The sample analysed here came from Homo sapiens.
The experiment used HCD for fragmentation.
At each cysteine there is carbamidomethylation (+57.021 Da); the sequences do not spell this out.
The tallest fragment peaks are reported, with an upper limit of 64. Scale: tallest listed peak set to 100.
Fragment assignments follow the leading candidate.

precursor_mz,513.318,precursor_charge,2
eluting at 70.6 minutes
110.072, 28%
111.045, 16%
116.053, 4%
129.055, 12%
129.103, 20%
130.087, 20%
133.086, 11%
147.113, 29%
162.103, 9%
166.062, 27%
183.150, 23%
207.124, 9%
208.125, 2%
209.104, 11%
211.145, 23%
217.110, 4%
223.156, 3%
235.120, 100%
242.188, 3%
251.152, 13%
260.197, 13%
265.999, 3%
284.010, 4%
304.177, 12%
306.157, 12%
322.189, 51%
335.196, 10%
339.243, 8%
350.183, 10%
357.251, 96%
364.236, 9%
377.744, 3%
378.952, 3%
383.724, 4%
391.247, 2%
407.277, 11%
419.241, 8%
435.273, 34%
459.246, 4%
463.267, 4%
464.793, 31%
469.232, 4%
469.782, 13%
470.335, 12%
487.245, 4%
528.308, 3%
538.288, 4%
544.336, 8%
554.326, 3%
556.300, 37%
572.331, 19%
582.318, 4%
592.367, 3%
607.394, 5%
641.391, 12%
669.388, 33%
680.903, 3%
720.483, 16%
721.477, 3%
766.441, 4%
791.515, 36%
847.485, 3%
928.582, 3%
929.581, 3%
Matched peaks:
mz,ion
110.072,imm. H
129.103,y1-H2O+
130.087,y1-NH3+
147.113,y1+
183.150,internal IP-CO
207.124,a2+
209.104,internal HA
211.145,internal IP
217.110,b2-H2O+
223.156,internal LH-CO
235.120,b2+
242.188,y2-H2O+
251.152,internal LH
260.197,y2+
306.157,b3+
322.189,internal HAL
335.196,b6++
339.243,y3-H2O+
357.251,y3+
364.236,internal LHI
383.724,b7++
391.247,a4+
419.241,b4+
435.273,internal ALHI
459.246,internal HALH
464.793,y8++
470.335,y4+
528.308,a5+
538.288,b5-H2O+
556.300,b5+
607.394,y5+
641.391,a6+
669.388,b6+
720.483,y6+
766.441,b7+
791.515,y7+
928.582,y8+
929.581,y8+ 13C
Matches:
  PHALHIPLK [99%]
Mods: none | Elemental formula: C49H80N14O10 | Monoisotopic mass: 1024.6182 Da | Share of listed intensity explained: 79% | Backbone bonds with an ion: 8 of 8 | Precursor neutral mass: 1024.621 Da | Order taken from the database: none